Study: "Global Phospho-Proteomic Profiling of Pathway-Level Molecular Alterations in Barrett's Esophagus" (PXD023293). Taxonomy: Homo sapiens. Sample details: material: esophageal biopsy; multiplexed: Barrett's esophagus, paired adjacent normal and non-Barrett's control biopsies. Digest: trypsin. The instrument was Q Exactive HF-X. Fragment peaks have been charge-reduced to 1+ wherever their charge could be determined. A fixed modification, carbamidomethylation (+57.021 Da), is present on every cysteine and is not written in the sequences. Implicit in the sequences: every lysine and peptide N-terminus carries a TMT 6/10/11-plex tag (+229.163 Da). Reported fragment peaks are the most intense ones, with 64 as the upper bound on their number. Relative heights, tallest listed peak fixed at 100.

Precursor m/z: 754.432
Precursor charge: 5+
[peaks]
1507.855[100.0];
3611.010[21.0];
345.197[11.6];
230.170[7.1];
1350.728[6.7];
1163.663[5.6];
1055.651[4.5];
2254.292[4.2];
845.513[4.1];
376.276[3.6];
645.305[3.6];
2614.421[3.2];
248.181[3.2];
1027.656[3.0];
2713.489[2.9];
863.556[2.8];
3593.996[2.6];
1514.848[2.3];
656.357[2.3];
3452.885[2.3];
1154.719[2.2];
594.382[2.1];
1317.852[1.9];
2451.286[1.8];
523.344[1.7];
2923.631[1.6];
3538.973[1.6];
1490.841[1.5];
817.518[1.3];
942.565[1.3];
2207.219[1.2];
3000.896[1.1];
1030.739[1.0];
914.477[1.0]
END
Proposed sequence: EKEPIVGSTDYGKDEDSAEALLKK
Conf.: 90%
Chemical formula: C153[13C]20H284N33[15N]5O53
Share of listed intensity explained: 22%
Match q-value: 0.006
Organism: Homo sapiens
Precursor neutral mass: 3767.124 Da
Residues the ladder does not order: E1-E3, G7-D10, Y11-D14, E15-D16, S17-E19, A20-K23
Peak annotations: cleaved tag (230.170); y1+ (376.276); a3+ (817.518); b3+ (845.513); b4+ (942.565); a5+ (1027.656); y5+ (1030.739); b5+ (1055.651); b6+ (1154.719); y8+ (1317.852); b10+ (1514.848); b14+ (2207.219); y14+ (2254.292); b16+ (2451.286); y18+ (2614.421); y19+ (2713.489); y21+ (2923.631)